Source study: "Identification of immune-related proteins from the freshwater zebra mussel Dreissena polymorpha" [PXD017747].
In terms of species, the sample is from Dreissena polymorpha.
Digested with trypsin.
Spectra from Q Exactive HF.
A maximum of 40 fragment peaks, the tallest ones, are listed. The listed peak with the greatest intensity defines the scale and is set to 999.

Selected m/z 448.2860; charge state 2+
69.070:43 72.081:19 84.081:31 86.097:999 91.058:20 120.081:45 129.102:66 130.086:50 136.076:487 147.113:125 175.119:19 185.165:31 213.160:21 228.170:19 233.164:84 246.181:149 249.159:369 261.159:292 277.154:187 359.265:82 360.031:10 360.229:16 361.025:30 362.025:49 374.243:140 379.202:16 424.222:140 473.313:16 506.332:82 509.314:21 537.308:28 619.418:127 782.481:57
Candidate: IYLFLVK
Confidence: very likely, 95%
Modified residues: none
Calculated mass: 894.5579 Da
Mass error: -0.5 ppm
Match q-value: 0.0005
Precursor neutral mass: 894.557 Da
Peak labels: 72.081 is Imm-V, 84.081 is Imm-K-NH3, 86.097 is Imm-L/I, 120.081 is Imm-F, 129.102 is y1-H2O, 130.086 is y1-NH3, 136.076 is Imm-Y, 147.113 is y1, 185.165 is int. LV-CO, 213.160 is int. LV, 228.170 is y2-H2O, 233.164 is int. LF-CO, 246.181 is y2, 249.159 is a2, 261.159 is int. LF, 277.154 is b2, 359.265 is y3, 360.229 is int. FLV, 374.243 is int. LFL, 424.222 is int. YLF, 473.313 is int. LFLV, 506.332 is y4, 509.314 is a4, 537.308 is b4, 619.418 is y5, 782.481 is y6